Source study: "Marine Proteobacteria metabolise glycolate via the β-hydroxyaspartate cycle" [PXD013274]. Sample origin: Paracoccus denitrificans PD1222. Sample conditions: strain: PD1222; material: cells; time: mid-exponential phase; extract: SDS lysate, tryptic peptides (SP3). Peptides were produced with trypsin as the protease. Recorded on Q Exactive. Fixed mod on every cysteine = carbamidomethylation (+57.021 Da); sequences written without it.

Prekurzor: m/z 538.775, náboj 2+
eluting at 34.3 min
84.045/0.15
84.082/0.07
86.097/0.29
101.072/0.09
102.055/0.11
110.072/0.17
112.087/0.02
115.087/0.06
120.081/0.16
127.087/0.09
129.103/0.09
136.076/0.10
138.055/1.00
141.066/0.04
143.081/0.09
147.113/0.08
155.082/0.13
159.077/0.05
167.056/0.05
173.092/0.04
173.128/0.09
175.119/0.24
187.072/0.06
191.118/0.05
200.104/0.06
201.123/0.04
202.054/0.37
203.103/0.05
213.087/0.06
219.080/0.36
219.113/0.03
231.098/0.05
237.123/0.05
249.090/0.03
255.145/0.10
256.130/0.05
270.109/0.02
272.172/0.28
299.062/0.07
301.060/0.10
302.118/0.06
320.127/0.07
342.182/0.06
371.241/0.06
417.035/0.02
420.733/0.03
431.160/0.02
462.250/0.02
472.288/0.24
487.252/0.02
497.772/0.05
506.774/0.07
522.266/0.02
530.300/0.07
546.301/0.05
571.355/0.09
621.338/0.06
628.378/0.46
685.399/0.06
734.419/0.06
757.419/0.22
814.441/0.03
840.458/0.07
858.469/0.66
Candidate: AM[Oxidation]TEGVTVPR
P(correct): 0.99
Mods: oxidation on M2; Calculated monoisotopic mass: 1075.5332 Da; Bonds covered: 8 of 9; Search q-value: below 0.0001; Protein: Alanine racemase (Pden_3689, A1B8B2); Position in protein: 195-204; Protein's organism: Paracoccus denitrificans; Stretches of unproven order: A1-M2
Annotated peaks: E-H2O immonium at 84.045; E immonium at 102.055; R-NH3 immonium at 112.087; b2-CH4SO at 155.082; y1 at 175.119; b2 at 219.080; y2-NH3 at 255.145; b3-CH4SO at 256.130; y2 at 272.172; b3-H2O at 302.118; b3 at 320.127; y3 at 371.241; y8-H2O++ at 420.733; b4-H2O at 431.160; y4 at 472.288; prec-CH4SO++ at 506.774; y5 at 571.355; y6 at 628.378; y7 at 757.419; y8-H2O at 840.458; y8 at 858.469